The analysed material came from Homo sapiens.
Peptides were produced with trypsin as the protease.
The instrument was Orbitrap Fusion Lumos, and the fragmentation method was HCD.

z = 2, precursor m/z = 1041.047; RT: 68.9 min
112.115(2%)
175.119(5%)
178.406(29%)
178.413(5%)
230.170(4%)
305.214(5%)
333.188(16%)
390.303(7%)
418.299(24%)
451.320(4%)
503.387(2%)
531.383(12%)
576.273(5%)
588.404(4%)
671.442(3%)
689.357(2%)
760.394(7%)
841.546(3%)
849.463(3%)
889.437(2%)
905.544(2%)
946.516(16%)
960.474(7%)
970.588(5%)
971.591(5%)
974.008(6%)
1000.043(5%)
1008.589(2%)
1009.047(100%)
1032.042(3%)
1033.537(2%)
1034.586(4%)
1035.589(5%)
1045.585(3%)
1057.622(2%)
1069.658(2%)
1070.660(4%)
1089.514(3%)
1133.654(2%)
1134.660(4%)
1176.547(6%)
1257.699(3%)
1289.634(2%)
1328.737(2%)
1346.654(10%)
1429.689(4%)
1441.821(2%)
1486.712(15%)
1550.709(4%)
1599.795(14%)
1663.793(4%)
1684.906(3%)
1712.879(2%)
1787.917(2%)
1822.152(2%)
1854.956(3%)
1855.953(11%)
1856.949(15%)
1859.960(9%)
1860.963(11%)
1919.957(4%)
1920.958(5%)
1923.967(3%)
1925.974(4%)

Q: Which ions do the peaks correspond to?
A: y1 175.119, cleaved tag 305.214, y3 333.188, a1 390.303, b1 418.299, a2 503.387, b2 531.383, y6 576.273, b3 588.404, b4-CH4SO 671.442, y7 689.357, y8 760.394, b6-CH4SO 841.546, y9 889.437, b6 905.544, y10 960.474, prec-CH4SO++ 1009.047, prec-H2O++ 1032.042, b8-CH4SO 1057.622, y11 1089.514, y12 1176.547, b10-CH4SO 1257.699, y13 1289.634, b11-CH4SO 1328.737, y14 1346.654, y15-CH4SO 1429.689, b12-CH4SO 1441.821, y16-CH4SO 1486.712, y16 1550.709, y17-CH4SO 1599.795, y17 1663.793, b15-CH4SO 1684.906

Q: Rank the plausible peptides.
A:
  [+304.2071]-LLGM[+15.9949]GLSEAEAIGADSAR	confident, 99%

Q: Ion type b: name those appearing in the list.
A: b1, b2, b3 and b6.

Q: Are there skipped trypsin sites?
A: No missed sites.

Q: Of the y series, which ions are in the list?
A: y1, y3, y6, y7, y8, y9, y10, y11, y12, y13, y14, y16 and y17.